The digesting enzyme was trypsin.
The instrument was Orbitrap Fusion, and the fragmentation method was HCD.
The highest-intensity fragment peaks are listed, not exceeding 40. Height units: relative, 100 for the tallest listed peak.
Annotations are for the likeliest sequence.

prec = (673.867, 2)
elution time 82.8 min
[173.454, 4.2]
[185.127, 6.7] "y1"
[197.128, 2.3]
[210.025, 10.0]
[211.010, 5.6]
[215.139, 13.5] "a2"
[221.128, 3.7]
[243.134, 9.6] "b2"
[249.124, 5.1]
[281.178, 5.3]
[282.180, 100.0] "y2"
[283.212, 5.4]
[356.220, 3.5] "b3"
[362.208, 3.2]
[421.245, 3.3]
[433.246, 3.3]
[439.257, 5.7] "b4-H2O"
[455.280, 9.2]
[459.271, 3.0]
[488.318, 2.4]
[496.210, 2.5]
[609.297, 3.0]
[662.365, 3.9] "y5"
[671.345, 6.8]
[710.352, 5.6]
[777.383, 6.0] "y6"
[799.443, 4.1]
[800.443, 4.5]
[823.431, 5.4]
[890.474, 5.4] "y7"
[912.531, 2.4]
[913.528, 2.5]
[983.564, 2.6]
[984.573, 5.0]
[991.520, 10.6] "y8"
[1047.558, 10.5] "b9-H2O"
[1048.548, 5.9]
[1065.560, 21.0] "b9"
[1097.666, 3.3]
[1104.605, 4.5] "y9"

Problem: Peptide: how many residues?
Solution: The peptide has 11 residues.

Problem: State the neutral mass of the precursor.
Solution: In daltons, 1345.719, from (m/z − 1.00728) × 2.

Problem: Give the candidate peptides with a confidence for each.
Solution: ELLTLDEK[Label:13C(6)15N(2)]DPR[Label:13C(6)15N(4)]
Certainty: very high

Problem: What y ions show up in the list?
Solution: y1, y2, y5, y6, y7, y8 and y9.

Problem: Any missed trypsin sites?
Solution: No missed sites.

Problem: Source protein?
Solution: Small ribosomal subunit protein uS4 (RPS9, P46781), residues 59 to 69.

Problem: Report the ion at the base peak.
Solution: Ion y2 is the peak at m/z 282.180: the last 2 residues (PR), charge 1+.